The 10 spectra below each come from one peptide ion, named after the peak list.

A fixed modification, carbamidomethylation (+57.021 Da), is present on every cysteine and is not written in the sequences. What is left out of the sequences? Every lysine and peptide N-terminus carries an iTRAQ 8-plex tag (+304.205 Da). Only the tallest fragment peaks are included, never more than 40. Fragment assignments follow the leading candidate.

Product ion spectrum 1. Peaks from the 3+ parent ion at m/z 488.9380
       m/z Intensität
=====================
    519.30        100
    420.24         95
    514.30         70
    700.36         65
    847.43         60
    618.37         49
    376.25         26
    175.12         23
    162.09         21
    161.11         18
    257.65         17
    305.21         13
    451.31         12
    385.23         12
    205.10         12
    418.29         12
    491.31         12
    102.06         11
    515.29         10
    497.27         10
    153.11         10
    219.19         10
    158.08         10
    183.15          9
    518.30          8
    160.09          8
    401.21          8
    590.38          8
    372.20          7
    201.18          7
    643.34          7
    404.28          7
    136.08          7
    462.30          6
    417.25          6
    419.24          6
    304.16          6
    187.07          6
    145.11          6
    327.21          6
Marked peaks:
* 102.06 = imm E
* 175.12 = y1
* 187.07 = GE internal
* 205.10 = FG internal
* 257.65 = y4++
* 304.16 = y2
* 417.25 = y3
* 420.24 = b1
* 491.31 = a2
* 497.27 = y4-NH3
* 514.30 = y4
* 519.30 = b2
* 590.38 = a3
* 618.37 = b3
* 643.34 = y5
* 700.36 = y6
* 847.43 = y7
Best match: DVVFGEPIER (very strong)
Modifications: only the fixed ones | Formula: C59[13C]7H105N16[15N]O20 | Protein match: 50S ribosomal protein L19, chloroplastic (PTTT1_LOCUS4701, A0A8J9SNI4) | Position in protein: 44-53

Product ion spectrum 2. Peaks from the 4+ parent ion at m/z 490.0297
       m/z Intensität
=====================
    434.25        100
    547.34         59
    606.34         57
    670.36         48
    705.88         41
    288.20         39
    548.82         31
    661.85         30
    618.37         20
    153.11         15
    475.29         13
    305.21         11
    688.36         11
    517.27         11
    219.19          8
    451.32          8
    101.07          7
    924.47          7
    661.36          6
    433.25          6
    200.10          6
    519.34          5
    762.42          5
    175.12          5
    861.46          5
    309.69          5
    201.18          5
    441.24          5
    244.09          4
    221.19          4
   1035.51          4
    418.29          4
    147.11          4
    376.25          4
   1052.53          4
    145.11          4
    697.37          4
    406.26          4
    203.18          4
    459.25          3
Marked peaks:
* 101.07 = imm Q
* 175.12 = y1
* 200.10 = AQ internal
* 244.09 = QD internal
* 288.20 = y2
* 305.21 = cleaved tag
* 406.26 = a1
* 434.25 = b1
* 475.29 = y5++
* 517.27 = y4
* 519.34 = a2
* 547.34 = b2
* 548.82 = y6++
* 606.34 = y7++
* 618.37 = b3
* 661.36 = y8-H2O++
* 661.85 = y8-NH3++
* 670.36 = y8++
* 697.37 = y9-NH3++
* 705.88 = y9++
* 762.42 = y10++
* 861.46 = b5
Best match: EIAQDFKNDLR (very strong)
Modifications: only the fixed ones | Formula: C72[13C]14H141N23[15N]2O26 | Protein match: Histone H3 (PTTT1_LOCUS25615, A0A8J9S7E1) | Position in protein: 74-84

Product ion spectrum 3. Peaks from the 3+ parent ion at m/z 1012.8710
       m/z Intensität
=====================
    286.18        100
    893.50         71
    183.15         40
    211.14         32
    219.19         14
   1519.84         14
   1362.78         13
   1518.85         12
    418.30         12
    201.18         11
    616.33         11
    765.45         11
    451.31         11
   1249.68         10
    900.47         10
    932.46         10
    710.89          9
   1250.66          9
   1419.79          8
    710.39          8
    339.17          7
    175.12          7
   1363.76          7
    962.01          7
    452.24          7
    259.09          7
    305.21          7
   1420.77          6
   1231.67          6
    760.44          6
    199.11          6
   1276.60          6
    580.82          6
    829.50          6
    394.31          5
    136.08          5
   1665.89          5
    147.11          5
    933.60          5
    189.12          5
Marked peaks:
* 183.15 = LP-CO internal
* 189.12 = y2
* 199.11 = PT internal
* 211.14 = LP internal
* 286.18 = y3
* 305.21 = cleaved tag
* 452.24 = b1
* 765.45 = b4
* 829.50 = b5-CH4SO
* 893.50 = b5
* 1231.67 = b9-H2O
* 1249.68 = b9
* 1362.78 = b10
* 1419.79 = b11
* 1518.85 = b12
* 1519.84 = b12 13C
* 1665.89 = b13
Best match: M(ox)LSLQPTSALGVFGQAM(ox)QLAGEALPIG (strong)
Modifications: oxidation on M1 and oxidation on M17 | Formula: C127[13C]7H222N33[15N]O41S2 | Protein match: Uncharacterized protein (PTTT1_LOCUS36276, A0A8J9S9Z3) | Position in protein: 576-602

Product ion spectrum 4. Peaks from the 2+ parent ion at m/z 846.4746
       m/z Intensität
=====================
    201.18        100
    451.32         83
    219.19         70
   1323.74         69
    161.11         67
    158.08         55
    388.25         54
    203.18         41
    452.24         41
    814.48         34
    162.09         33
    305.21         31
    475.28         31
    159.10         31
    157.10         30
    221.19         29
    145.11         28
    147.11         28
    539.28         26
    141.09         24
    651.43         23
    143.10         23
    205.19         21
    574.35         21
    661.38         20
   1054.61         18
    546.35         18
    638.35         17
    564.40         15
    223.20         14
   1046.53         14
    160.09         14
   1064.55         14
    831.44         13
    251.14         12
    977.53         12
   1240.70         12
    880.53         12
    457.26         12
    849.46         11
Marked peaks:
* 305.21 = cleaved tag
* 451.32 = y1
* 452.24 = b1
* 475.28 = y6-H2O++
* 539.28 = b2
* 564.40 = y2
* 574.35 = b3-CH4SO
* 638.35 = b3
* 651.43 = y3
* 661.38 = b4-CH4SO
* 849.46 = b6-CH4SO
* 880.53 = y5
* 1054.61 = y7
* 1064.55 = b8-CH4SO
* 1240.70 = y9
Best match: M(ox)SVSSTQSLK (very strong)
Modifications: oxidation on M1 | Formula: C57[13C]14H126N18[15N]2O24S | Protein match: Cathepsin propeptide inhibitor domain-containing protein (PTTT1_LOCUS478, A0A8J9SWT6) | Position in protein: 241-250

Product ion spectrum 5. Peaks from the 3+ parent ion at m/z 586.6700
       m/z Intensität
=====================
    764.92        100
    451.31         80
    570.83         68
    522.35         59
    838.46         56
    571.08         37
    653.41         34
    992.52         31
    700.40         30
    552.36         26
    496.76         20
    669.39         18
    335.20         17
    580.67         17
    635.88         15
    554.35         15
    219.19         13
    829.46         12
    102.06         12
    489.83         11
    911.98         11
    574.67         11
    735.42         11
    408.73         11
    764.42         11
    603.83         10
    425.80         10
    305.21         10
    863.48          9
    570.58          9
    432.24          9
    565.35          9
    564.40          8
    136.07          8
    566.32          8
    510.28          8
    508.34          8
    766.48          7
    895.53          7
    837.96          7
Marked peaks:
* 102.06 = imm E
* 305.21 = cleaved tag
* 451.31 = y1
* 552.36 = y2
* 580.67 = parent-H2O+++
* 653.41 = y3
* 735.42 = b4
* 766.48 = y4
* 863.48 = b5
* 895.53 = y5
* 992.52 = b6
Best match: ETSLQELTTK (very strong)
Modifications: only the fixed ones | Formula: C62[13C]14H132N18[15N]2O26 | Protein match: E3 ubiquitin protein ligase (PHATRDRAFT_50465, B7GE72) | Position in protein: 478-487

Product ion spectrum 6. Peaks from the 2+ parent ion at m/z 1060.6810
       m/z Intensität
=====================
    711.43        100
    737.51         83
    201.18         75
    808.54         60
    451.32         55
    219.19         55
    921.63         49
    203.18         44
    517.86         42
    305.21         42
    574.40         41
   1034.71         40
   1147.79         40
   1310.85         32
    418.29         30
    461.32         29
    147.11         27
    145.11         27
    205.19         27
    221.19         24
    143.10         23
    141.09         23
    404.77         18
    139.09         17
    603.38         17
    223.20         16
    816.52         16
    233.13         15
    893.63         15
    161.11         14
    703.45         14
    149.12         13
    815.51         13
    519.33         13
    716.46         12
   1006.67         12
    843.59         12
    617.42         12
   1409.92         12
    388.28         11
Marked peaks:
* 305.21 = cleaved tag
* 451.32 = y1
* 574.40 = b5++
* 711.43 = y3
* 737.51 = b1
* 808.54 = b2
* 893.63 = a3
* 921.63 = b3
* 1034.71 = b4
* 1147.79 = b5
* 1310.85 = b6
* 1409.92 = b7
Best match: KAIILYVPYK (very strong)
Modifications: only the fixed ones | Formula: C82[13C]21H170N21[15N]3O22 | Protein match: 40S ribosomal protein S7 (PTTT1_LOCUS36944, A0A8J9T8U1) | Position in protein: 46-55

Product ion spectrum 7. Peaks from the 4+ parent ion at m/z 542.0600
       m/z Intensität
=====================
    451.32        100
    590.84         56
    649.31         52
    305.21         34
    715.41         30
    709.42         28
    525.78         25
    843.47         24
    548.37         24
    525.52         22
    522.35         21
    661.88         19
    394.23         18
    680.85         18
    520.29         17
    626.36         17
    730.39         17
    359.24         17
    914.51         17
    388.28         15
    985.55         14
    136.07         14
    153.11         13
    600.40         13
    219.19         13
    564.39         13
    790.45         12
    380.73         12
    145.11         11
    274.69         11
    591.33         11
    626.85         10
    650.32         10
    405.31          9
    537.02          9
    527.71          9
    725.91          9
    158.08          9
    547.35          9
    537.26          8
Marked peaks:
* 305.21 = cleaved tag
* 359.24 = y3
* 590.84 = b5++
* 626.36 = b6++
* 649.31 = b3
* 661.88 = b7++
* 709.42 = y10++
* 715.41 = y6
* 725.91 = b8++
* 843.47 = y7
* 914.51 = y8
* 985.55 = y9
Best match: DDNVKAAQDQLLAR (very strong)
Modifications: only the fixed ones | Formula: C78[13C]14H157N27[15N]2O30 | Protein match: Fructose-bisphosphate aldolase (PTTT1_LOCUS32961, A0A8J9TRB0) | Position in protein: 262-275

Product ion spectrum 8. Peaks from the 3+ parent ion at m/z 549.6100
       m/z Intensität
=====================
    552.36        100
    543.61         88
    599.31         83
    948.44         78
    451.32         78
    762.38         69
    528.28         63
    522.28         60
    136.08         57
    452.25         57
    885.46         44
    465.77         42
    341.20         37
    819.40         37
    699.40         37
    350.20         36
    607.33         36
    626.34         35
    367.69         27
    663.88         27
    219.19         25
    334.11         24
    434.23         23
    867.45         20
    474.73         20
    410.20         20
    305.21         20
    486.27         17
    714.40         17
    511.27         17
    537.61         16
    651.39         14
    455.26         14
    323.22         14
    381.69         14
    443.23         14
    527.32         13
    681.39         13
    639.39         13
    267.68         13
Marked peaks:
* 136.08 = imm Y
* 267.68 = y2-H2O++
* 305.21 = cleaved tag
* 334.11 = GEM(ox) internal
* 341.20 = y3-H2O++
* 350.20 = y3++
* 434.23 = y5-H2O++
* 443.23 = y5++
* 451.32 = y1
* 452.25 = b1
* 528.28 = parent-CH4SO+++
* 543.61 = parent-H2O+++
* 552.36 = y2
* 599.31 = b2
* 681.39 = y3-H2O
* 699.40 = y3
* 762.38 = b3
* 819.40 = b4
* 867.45 = y5-H2O
* 885.46 = y5
* 948.44 = b5
Best match: M(ox)FYGEM(ox)TK (strong)
Modifications: oxidation on M1 and oxidation on M6 | Formula: C59[13C]14H115N15[15N]2O21S2 | Protein match: Uncharacterized protein (PTTT1_LOCUS49866, A0A8J9X9R3) | Position in protein: 285-292

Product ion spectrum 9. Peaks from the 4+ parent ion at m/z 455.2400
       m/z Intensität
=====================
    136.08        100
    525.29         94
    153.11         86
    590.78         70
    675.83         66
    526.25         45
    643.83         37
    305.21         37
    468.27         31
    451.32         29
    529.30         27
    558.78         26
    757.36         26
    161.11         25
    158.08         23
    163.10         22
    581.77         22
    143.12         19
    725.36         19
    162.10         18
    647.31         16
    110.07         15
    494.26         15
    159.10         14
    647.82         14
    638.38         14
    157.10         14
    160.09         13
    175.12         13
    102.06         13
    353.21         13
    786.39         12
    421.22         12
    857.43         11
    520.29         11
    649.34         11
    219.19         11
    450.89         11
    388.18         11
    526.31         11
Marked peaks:
* 102.06 = imm E
* 110.07 = imm H
* 136.08 = imm Y
* 175.12 = y1
* 305.21 = cleaved tag
* 421.22 = y3
* 450.89 = y12+++
* 468.27 = b1
* 520.29 = y4
* 525.29 = b2
* 526.25 = y9++
* 558.78 = y10-CH4SO++
* 581.77 = y10-H2O++
* 590.78 = y10++
* 638.38 = b3
* 643.83 = y12-CH4SO++
* 649.34 = y5
* 675.83 = y12++
* 786.39 = y6
* 857.43 = y7
Best match: YGLEGHAHEVVM(ox)R (very strong)
Modifications: oxidation on M12 | Formula: C72[13C]7H124N23[15N]O23S | Protein match: ABC transporter domain-containing protein (PHATRDRAFT_51174, B7G8Y2) | Position in protein: 479-491

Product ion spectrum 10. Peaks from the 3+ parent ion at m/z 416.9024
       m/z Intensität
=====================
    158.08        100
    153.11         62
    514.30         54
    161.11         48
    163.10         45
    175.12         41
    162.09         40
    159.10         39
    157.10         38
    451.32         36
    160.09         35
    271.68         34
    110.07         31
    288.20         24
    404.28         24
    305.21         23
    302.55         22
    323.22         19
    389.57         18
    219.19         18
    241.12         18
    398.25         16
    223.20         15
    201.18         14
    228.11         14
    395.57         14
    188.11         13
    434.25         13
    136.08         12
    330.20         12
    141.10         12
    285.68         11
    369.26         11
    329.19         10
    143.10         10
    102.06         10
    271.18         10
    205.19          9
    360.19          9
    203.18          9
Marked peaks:
* 102.06 = imm E
* 175.12 = y1
* 271.18 = y2-NH3
* 288.20 = y2
* 305.21 = cleaved tag
* 404.28 = b1
* 514.30 = y4
Best match: VSPM(ox)PEIR (very strong)
Modifications: oxidation on M4 | Formula: C47[13C]7H93N14[15N]O16S | Protein match: Uncharacterized protein (PTTT1_LOCUS53876, A0A8J9XAH3) | Position in protein: 102-109

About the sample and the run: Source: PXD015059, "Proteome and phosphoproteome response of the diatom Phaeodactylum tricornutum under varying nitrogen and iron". Species: Phaeodactylum tricornutum. Proteolysis was carried out with trypsin. The mass spectrometer used for acquisition was LTQ Orbitrap Velos.